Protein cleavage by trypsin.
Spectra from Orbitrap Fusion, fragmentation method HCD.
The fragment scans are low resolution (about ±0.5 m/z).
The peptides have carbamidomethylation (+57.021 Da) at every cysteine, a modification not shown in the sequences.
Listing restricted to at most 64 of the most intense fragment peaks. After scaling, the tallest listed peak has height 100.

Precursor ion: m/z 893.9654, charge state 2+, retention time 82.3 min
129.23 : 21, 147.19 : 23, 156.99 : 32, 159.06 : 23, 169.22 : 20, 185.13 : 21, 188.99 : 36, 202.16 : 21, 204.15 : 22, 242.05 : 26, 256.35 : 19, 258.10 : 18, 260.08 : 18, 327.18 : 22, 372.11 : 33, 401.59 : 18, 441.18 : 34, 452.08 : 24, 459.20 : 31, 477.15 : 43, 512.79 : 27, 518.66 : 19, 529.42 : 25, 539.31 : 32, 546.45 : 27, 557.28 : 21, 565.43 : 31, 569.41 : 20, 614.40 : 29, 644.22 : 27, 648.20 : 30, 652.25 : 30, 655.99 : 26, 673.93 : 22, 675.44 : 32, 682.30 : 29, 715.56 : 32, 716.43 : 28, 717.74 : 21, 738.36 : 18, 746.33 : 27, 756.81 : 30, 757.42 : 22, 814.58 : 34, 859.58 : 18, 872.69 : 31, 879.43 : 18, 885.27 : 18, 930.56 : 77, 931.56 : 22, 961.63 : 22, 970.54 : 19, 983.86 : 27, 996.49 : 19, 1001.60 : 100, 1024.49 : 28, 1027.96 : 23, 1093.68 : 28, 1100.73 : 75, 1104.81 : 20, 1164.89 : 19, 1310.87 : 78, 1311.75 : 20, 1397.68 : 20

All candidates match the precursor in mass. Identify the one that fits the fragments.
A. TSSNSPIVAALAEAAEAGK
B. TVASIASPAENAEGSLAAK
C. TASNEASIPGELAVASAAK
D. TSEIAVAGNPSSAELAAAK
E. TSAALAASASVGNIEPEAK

A
Matched b and y ion counts: 15 for A, 4 for B, 5 for C, 4 for D and 4 for E.

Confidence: very high
Annotated peaks:
* 147.19 = y1
* 204.15 = y2
* 546.45 = y6
* 675.44 = y7
* 746.33 = y8
* 859.58 = y9
* 930.56 = y10
* 1001.60 = y11
* 1100.73 = y12
* 1310.87 = y14
* 655.99 = y14^2
* 1397.68 = y15
* 756.81 = y16^2
* 188.99 = b2
* 477.15 = b5
* 129.23 = y1-H2O
* 529.42 = y6-NH3
* 258.10 = b3-H2O
* 372.11 = b4-H2O
* 459.20 = b5-H2O
* 557.28 = b6-NH3
* 1024.49 = b11-NH3
* 885.27 = precursor-H2O^2
* 931.56 = y10 isotope
* 1311.75 = y14 isotope